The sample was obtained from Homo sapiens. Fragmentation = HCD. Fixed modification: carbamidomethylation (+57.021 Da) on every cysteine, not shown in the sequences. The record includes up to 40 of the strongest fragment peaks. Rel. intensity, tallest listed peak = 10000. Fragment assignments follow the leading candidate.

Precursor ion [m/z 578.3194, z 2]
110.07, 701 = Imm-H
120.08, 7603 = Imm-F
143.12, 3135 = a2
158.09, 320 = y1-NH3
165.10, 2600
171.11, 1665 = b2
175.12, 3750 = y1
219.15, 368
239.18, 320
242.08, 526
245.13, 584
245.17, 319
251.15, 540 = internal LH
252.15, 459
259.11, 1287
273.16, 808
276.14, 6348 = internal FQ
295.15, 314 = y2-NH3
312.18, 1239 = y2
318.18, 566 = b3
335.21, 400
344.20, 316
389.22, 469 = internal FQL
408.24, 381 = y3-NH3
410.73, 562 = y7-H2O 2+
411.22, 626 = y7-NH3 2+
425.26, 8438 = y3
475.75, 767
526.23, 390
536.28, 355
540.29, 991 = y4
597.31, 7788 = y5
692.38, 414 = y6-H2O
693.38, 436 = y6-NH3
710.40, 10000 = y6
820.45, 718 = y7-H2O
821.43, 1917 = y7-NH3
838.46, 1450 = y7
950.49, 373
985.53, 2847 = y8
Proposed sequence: AVFQLGDLHR 0.99
PTMs: none
Molecular formula: C52H82N16O14
Precursor mass error: +4.0 ppm
Share of listed intensity explained: 86%
Cleavages seen: 8 of 9
From protein: Prolyl 4-hydroxylase subunit alpha-2 (P4HA2, O15460)
Residues: 216-225
Neutral mass: 1154.624 Da